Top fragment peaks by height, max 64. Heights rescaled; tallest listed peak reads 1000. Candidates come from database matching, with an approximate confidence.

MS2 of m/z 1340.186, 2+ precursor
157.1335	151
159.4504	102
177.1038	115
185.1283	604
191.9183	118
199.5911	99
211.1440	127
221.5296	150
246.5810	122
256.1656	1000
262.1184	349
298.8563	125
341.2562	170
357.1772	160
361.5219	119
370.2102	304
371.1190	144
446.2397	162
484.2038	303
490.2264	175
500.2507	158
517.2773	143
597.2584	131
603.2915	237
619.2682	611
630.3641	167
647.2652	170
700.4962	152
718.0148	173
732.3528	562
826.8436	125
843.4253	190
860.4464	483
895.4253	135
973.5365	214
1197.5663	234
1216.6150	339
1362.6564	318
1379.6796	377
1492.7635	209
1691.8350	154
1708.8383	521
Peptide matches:
- LAAINFNNLSEIYNELKIENNDK (99%)
Mods: none
Molecular formula: C118H187N31O40
Explained intensity: 66%
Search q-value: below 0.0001
From protein: Uncharacterized protein (Fjoh_3420, A5FEC9)
Location: 196-218
Residues the ladder does not order: L1-A2, I4-F6, N7-L9, S10-E11, N14-E15, N20-K23
Annotated peaks:
| m/z | ion |
|---|---|
| 490.23 | y4 |
| 619.27 | y5 +E |
| 732.35 | y6 +I |
| 860.45 | y7 +K |
| 973.54 | y8 +L |
| 1216.62 | y10 +NE |
| 1379.68 | y11 +Y |
| 1492.76 | y12 +I |
| 1708.84 | y14 +SE |
| 185.13 | b2 +LA |
| 256.17 | b3 +A |
| 630.36 | b6 +INF |
| 843.43 | y7-NH3 |
| 1362.66 | y11-NH3 |
| 157.13 | a2 |
| 262.12 | int. NF |
| 357.18 | int. NEL |
| 370.21 | int. AAIN |
| 446.24 | int. AINF |

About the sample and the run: Sample: Flavobacterium johnsoniae UW101. Cells fractionated into membrane, soluble and culture fluid; SDS-PAGE, 12 gel bands excised, in-gel trypsin digestion; label-free LC-MS/MS on Orbitrap Fusion Lumos. The sample: strain: UW101; extract: SDS-PAGE gel bands, trypsin digest. Cleaved with trypsin. For these measurements the instrument was Orbitrap Fusion Lumos.